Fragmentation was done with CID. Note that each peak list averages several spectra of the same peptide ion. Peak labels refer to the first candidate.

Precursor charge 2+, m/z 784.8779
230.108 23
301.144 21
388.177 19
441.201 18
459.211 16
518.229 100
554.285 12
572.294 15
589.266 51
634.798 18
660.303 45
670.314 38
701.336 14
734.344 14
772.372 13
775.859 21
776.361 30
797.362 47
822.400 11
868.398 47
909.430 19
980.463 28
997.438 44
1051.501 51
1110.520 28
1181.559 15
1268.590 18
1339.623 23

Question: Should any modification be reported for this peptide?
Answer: Modified: yes (carbamidomethylation on C14).

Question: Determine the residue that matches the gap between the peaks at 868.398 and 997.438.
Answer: Taking the difference yields 129.040, in agreement with glutamate (E), residue mass 129.043.

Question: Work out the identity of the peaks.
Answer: 518.229 y4; 589.266 y5 +A; 660.303 y6 +A; 797.362 y7 +H; 868.398 y8 +A; 997.438 y9 +E; 1110.520 y10 +L; 1181.559 y11 +A; 1268.590 y12 +S; 634.798 y12²⁺; 1339.623 y13 +A; 670.314 y13²⁺; 734.344 y14²⁺ +Q; 230.108 b2 +TQ; 301.144 b3 +A; 388.177 b4 +S; 459.211 b5 +A; 572.294 b6 +L; 701.336 b7 +E; 772.372 b8 +A; 909.430 b9 +H; 980.463 b10 +A; 1051.501 b11 +A; 441.201 b5-H2O; 554.285 b6-H2O; 775.859 parent-H2O²⁺; 776.361 parent-NH3²⁺

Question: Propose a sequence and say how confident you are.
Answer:
* TQASALEAHAAPNC[Carbamidomethyl]K (firm, 99%)

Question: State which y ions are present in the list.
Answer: y4, y5, y6, y7, y8, y9, y10, y11, y12, y13 and y14.

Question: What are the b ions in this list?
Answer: b2, b3, b4, b5, b6, b7, b8, b9, b10 and b11.

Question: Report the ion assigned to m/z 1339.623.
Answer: The ion at m/z 1339.623 is y13, corresponding to the last 13 residues (ASALEAHAAPNCK), charge 1+.

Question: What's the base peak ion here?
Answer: That's y4 at m/z 518.229, in other words the last 4 residues (PNCK), charge 1+.